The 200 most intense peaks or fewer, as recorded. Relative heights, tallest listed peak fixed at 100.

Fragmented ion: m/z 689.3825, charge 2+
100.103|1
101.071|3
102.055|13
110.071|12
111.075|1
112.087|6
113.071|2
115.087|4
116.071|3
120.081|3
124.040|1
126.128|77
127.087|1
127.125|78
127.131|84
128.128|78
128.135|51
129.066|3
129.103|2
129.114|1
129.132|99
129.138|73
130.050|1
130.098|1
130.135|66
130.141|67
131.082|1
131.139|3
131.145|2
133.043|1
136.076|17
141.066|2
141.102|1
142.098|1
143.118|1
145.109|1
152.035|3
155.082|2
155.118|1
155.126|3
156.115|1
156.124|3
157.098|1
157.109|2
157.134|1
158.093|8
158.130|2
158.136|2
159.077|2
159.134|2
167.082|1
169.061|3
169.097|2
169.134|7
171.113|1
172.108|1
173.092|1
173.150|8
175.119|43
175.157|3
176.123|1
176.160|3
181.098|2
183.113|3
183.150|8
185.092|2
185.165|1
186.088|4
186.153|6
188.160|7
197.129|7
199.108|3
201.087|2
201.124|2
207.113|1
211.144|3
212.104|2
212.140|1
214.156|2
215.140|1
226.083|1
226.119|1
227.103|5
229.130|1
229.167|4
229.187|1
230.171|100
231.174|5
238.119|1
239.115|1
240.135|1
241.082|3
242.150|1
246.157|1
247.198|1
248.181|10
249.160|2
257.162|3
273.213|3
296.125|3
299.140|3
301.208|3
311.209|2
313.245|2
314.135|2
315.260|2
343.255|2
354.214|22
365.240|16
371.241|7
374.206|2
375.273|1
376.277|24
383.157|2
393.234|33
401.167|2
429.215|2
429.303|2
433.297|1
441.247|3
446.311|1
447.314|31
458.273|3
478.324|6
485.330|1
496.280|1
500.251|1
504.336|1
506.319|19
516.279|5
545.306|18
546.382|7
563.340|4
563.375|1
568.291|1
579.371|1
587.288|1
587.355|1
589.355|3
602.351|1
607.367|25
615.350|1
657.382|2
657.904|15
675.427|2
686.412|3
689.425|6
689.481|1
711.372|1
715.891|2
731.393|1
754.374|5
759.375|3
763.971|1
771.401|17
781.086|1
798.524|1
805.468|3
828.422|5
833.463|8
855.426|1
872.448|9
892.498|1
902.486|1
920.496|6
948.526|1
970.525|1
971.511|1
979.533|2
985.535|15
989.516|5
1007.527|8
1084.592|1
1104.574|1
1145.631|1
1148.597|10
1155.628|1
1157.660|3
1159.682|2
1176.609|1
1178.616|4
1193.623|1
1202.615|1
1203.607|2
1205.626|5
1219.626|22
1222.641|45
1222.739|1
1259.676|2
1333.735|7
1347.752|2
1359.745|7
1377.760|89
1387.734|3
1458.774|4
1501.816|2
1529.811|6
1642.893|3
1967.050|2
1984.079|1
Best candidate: (tmt)-YITPESSPVR
Reliability: 99%
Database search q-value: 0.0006
Protein: TBC1 domain family member 16 (TBC1D16, Q8TBP0)
Protein's organism: Homo sapiens
Residues the ladder does not order: P4-E5
Fragment ions: {"102.055": "imm(E)", "112.087": "imm(R-NH3)", "126.128": "tag reporter", "127.125": "tag reporter", "127.131": "tag reporter", "128.128": "tag reporter", "128.135": "tag reporter", "129.114": "imm(R)", "129.132": "tag reporter", "129.138": "tag reporter", "130.135": "tag reporter", "130.141": "tag reporter", "131.139": "tag reporter", "131.145": "tag reporter", "136.076": "imm(Y)", "157.109": "y1-H2O", "158.093": "y1-NH3", "175.119": "y1", "176.123": "y1 13C", "230.171": "intact tag", "231.174": "intact tag 13C", "257.162": "y2-NH3", "296.125": "int. PES-H2O", "314.135": "int. PES", "354.214": "y3-NH3", "365.240": "a1", "371.241": "y3", "393.234": "b1", "401.167": "int. PESS", "441.247": "y4-NH3", "458.273": "y4", "478.324": "a2", "506.319": "b2", "545.306": "y5", "579.371": "a3", "589.355": "b3-H2O", "607.367": "b3", "686.412": "b4-H2O", "754.374": "y7-NH3", "771.401": "y7", "805.468": "a5", "833.463": "b5", "855.426": "y8-NH3", "872.448": "y8", "892.498": "a6", "902.486": "b6-H2O", "920.496": "b6", "979.533": "a7", "985.535": "y9", "989.516": "b7-H2O", "1007.527": "b7", "1104.574": "b8", "1377.760": "parent"}

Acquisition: The sample originates from Homo sapiens. Conditions of this sample: strain: iPSC line with NKX2-1 GFP and SFTPC tdTomato reporters; material: iPSC-derived alveolar epithelial type 2 cells; genotype: doxycycline-inducible KRAS G12D in AAVS1; extract: whole proteome; tmt mix: doxycycline vs vehicle. The protease here was trypsin. Which instrument? Q Exactive HF-X. Fragment m/z values are singly charged equivalents where a charge could be assigned, and as recorded otherwise.